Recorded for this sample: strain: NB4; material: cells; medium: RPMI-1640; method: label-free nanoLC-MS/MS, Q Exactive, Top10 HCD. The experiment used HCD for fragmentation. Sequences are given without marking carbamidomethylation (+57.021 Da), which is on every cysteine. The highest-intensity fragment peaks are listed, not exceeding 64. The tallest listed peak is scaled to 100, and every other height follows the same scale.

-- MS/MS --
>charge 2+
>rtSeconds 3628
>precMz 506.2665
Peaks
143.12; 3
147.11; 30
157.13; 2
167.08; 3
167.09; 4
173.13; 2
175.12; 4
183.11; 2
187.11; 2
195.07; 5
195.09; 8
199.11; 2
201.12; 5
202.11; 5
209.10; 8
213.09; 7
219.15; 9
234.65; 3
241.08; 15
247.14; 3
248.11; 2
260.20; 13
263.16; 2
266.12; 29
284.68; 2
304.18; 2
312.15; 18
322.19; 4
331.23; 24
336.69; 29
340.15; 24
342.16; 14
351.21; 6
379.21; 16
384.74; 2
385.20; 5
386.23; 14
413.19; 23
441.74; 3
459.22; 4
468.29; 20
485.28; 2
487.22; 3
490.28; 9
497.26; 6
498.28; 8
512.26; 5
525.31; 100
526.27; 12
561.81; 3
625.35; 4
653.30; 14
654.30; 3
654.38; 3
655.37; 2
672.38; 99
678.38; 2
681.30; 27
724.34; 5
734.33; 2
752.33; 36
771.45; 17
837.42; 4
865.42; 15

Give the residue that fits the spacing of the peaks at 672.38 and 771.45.
With a residue mass of 99.07, valine (V) matches the gap of 99.07.

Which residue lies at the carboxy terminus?
K = lysine.

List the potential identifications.
(-17.03)-QEVFGHAIK
P(correct): 0.99

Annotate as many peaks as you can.
525.31 y5; 672.38 y6; 752.33 b7; 147.11 y1; 266.12 internal GHA; 336.69 y6(2+); 681.30 b6; 331.23 y3; 340.15 b3; 413.19 internal FGHA; 468.29 y4; 312.15 a3; 771.45 y7; 379.21 internal GHAI; 241.08 b2; 865.42 b8; 386.23 y7(2+); 653.30 a6; 342.16 internal FGH; 260.20 y2; 219.15 internal VF-CO; 209.10 internal HA; 213.09 a2; 497.26 prec-H2O(2+); 724.34 a7; 837.42 a8; 322.19 internal HAI; 459.22 a4; 234.65 y4(2+); 247.14 internal VF; 487.22 b4; 441.74 y8-H2O(2+); 263.16 y5(2+); 734.33 b7-H2O

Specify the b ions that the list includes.
b2, b3, b4, b6, b7 and b8.

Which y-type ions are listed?
y1, y2, y3, y4, y5, y6 and y7.

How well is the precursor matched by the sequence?
Expected m/z 506.2665; deviation -0.1 ppm.

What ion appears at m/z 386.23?
Ion y7(2+) is the peak at m/z 386.23: the last 7 residues (VFGHAIK), charge 2+.